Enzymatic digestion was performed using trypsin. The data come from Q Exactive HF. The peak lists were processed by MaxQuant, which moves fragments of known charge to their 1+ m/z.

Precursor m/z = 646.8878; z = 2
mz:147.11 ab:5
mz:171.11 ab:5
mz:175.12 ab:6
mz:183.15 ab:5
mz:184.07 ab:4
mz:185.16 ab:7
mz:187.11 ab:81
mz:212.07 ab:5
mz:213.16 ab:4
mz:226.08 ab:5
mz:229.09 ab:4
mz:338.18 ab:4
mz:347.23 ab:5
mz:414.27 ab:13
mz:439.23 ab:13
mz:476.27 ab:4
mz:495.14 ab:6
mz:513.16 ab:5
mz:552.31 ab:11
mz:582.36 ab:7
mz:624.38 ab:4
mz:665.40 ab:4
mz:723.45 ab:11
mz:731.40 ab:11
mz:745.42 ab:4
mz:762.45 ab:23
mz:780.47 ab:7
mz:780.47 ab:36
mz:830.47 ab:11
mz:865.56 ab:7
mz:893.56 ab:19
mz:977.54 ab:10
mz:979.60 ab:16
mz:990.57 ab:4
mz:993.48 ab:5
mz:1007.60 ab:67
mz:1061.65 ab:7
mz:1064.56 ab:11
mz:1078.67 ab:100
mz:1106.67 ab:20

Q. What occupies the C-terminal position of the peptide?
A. That is alanine (A).

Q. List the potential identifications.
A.
1. RPLVASVGLNVPA - confident

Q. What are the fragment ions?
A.
187.11: y2
624.38: b6
723.45: b7
780.47: b8
893.56: b9
1007.60: b10
1106.67: b11
990.57: b10-NH3
979.60: a10
1078.67: a11
171.11: internal VA
185.16: internal LV-CO
213.16: internal LV

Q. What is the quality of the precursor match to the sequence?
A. theoretical_mz=646.8879; error=-0.1 ppm.